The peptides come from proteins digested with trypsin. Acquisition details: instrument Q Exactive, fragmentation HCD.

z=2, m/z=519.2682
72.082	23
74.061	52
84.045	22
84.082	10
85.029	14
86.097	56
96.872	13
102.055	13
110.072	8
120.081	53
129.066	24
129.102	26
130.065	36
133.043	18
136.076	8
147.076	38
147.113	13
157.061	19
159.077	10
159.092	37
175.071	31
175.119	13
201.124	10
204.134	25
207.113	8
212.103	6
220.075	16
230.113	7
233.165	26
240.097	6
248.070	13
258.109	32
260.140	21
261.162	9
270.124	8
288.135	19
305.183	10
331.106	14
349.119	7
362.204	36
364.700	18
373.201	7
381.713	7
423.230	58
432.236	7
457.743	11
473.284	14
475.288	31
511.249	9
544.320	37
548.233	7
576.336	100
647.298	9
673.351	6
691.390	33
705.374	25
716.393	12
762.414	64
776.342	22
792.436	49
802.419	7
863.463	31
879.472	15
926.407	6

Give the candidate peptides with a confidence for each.
SSTWTLGTGK
Confidence: firm
Other possibilities: none

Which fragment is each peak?
imm T 74.061, imm K-NH3 84.082, imm L/I 86.097, y1-H2O+ 129.102, a2+ 147.076, y1+ 147.113, b2-H2O+ 157.061, int. GT 159.077, imm W 159.092, b2+ 175.071, y2+ 204.134, b3-H2O+ 258.109, int. TW-CO 260.140, int. TW-H2O 270.124, int. TW 288.135, y3+ 305.183, y4+ 362.204, y7-NH3++ 373.201, y7++ 381.713, y8-H2O++ 423.230, y8++ 432.236, y5+ 475.288, y6+ 576.336, y7+ 762.414, y8+ 863.463